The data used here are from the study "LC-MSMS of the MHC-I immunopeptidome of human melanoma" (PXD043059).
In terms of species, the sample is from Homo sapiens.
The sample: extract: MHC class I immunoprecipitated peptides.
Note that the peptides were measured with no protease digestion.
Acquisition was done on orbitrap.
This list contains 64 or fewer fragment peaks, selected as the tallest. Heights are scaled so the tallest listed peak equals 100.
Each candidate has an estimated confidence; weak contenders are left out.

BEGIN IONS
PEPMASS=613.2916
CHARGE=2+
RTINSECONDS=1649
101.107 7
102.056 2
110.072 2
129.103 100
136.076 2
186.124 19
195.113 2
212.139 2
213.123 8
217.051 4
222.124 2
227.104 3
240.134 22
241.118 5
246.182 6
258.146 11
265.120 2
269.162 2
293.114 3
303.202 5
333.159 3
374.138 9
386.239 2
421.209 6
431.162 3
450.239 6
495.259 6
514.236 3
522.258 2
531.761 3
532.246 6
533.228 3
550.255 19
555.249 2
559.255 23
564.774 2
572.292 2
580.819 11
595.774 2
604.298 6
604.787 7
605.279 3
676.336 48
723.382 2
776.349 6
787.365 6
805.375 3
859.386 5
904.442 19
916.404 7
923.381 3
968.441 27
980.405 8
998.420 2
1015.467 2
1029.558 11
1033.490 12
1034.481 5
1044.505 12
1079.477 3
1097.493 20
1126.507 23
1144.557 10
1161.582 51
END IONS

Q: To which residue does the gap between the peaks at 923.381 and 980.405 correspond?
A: The residue mass of glycine (G) is 57.021, which matches the gap of 57.024.

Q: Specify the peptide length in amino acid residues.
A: Length: 10 residues.

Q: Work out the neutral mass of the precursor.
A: 1224.569 Da, obtained as 2 × (m/z − 1.00728).

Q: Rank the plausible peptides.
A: KEYEPEM(+15.99)GKV
Posterior probability: 99%

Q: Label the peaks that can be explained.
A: 246.182 y_2 | 303.202 y_3 | 450.239 y_4 | 676.336 y_6 | 805.375 y_7 | 968.441 y_8 | 1097.493 y_9 | 258.146 b_2 | 421.209 b_3 | 550.255 b_4 | 776.349 b_6 | 923.381 b_7 | 980.405 b_8 | 386.239 y_4-CH4SO | 787.365 y_7-H2O | 904.442 y_8-CH4SO | 1033.490 y_9-CH4SO | 1079.477 y_9-H2O | 240.134 b_2-H2O | 241.118 b_2-NH3 | 532.246 b_4-H2O | 533.228 b_4-NH3 | 859.386 b_7-CH4SO | 916.404 b_8-CH4SO | 1044.505 b_9-CH4SO | 101.107 a_1 | 522.258 a_4 | 333.159 int(M(+15.99)GK) | 374.138 int(PEM(+15.99)) | 431.162 int(PEM(+15.99)G) | 559.255 int(PEM(+15.99)GK) | 102.056 immonium E | 136.076 immonium Y

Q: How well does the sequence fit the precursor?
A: That is an error of -0.8 ppm, since the calculated m/z is 613.2921.

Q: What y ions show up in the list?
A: y2, y3, y4, y6, y7, y8 and y9.

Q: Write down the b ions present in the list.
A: b2, b3, b4, b6, b7 and b8.